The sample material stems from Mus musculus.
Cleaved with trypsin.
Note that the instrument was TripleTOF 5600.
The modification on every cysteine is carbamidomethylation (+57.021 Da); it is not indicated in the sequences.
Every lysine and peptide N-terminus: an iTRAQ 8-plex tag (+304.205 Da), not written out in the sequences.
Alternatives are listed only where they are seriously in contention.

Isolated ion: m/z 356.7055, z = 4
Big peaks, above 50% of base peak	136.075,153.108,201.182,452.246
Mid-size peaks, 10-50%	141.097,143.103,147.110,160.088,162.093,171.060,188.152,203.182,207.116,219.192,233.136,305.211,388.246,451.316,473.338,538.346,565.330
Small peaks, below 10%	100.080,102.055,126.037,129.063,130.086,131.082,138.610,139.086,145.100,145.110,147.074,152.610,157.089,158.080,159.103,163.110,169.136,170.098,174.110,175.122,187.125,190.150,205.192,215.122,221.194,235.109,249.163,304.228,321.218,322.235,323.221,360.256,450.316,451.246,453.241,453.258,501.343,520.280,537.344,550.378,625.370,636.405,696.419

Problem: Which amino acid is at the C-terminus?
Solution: Lysine (K)

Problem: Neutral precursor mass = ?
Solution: Using (m/z − 1.00728) × 4, the mass is 1422.793 Da.

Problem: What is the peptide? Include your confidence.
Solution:
1. M[Oxidation]IYASSK, probability 99%

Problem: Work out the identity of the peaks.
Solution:
451.316 y1
538.346 y2
625.370 y3
696.419 y4
452.246 b1
565.330 b2
136.075 Imm-Y
305.211 tag ion

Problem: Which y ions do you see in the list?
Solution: y1, y2, y3 and y4.

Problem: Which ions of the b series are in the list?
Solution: b1 and b2.

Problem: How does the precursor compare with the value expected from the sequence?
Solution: Taking 356.7073 as the calculated m/z, the error equals -5.1 ppm.